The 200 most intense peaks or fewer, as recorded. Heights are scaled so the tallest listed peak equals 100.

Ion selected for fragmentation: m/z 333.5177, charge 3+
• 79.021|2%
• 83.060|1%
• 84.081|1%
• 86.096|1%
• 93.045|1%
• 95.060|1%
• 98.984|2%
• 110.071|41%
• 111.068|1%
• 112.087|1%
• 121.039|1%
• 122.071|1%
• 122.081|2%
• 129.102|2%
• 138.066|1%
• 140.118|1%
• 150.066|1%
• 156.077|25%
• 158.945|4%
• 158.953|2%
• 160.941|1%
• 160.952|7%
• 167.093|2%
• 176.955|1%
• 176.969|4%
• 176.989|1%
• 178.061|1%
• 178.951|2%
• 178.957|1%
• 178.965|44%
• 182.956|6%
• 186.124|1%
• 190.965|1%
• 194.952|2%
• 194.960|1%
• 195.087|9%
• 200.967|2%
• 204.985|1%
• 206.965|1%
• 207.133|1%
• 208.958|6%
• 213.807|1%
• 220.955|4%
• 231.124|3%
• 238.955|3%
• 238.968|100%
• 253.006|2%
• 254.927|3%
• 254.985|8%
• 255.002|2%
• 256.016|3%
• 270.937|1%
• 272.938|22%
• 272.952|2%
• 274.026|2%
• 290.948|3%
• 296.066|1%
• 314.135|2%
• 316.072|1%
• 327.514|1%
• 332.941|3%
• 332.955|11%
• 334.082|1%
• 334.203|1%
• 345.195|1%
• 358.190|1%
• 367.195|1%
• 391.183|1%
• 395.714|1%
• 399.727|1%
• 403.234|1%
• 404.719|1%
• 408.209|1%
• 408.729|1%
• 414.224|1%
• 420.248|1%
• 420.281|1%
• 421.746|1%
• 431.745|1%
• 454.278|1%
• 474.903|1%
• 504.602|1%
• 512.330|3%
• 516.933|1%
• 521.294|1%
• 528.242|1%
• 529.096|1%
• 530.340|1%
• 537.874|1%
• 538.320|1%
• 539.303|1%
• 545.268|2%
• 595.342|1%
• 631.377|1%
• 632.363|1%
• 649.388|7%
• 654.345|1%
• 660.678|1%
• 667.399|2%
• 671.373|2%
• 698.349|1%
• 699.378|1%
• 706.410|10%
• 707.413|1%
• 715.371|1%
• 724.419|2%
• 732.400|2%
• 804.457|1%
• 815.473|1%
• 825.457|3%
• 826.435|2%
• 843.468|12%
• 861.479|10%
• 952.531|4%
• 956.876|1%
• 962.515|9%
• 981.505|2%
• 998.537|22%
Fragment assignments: 84.081 imm. K-NH3, 86.096 imm. L/I, 110.071 imm. H, 112.087 imm. R-NH3, 138.066 y1-H2O, 156.077 y1, 167.093 a2, 195.087 b2, 314.135 b3-H2O, 327.514 parent-H2O+++, 358.190 b7++, 408.209 internal GHGR, 454.278 y4, 528.242 b5-NH3, 545.268 b5, 667.399 y6, 698.349 b7-NH3, 715.371 b7, 804.457 y7, 815.473 a8, 825.457 b8-H2O, 826.435 b8-NH3, 843.468 b8, 861.479 y8, 998.537 parent
Leading candidate: HGHGRIGKH
Conf.: 99%
Intensity explained: 30%
Protein match: Large ribosomal subunit protein uL15 (RPL27A, P46776)
Species: Homo sapiens

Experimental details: Organisms in this study: Homo sapiens and Human immunodeficiency virus 1. Conditions of this sample: strain: CD4.221-C*12:02; material: B lymphoblastoid cells; treatment: HIV-1 NL4-3 infection; genotype: virus wild type; time: 3 days post infection; extract: HLA class I peptides (W6/32 immunoprecipitation); fraction: odd fraction pool. Enzyme: none (no digestion step). Spectrometer: Q Exactive HF.